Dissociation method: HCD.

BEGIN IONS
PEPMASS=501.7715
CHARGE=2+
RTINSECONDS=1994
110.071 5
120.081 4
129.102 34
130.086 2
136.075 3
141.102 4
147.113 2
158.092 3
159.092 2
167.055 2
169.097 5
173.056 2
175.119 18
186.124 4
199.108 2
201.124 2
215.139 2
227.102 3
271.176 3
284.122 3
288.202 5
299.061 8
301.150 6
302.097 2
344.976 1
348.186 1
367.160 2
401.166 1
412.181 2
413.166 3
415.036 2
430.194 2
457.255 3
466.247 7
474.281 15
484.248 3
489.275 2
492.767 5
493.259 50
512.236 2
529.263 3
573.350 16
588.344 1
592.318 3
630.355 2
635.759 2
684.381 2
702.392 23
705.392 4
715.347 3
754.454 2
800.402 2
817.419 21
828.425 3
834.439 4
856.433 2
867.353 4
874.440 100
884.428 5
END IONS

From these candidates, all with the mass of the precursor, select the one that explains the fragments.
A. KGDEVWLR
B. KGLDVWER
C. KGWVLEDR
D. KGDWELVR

A, sequence KGDEVWLR.

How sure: 99%
Peak identities:
y(1)-NH3 158.092
imm(W) 159.092
b(2)-NH3 169.097
int. GD 173.056
y(1) 175.119
b(2) 186.124
y(2)-NH3 271.176
b(3)-NH3 284.122
y(2) 288.202
b(3) 301.150
int. GDE 302.097
int. GDEV 401.166
b(4)-H2O 412.181
b(4)-NH3 413.166
b(4) 430.194
y(3)-NH3 457.255
y(3) 474.281
parent-H2O++ 492.767
parent-NH3++ 493.259
b(5)-NH3 512.236
b(5) 529.263
y(4) 573.350
y(5)-H2O 684.381
y(5) 702.392
b(6) 715.347
y(6) 817.419
b(7) 828.425
y(7)-H2O 856.433
y(7) 874.440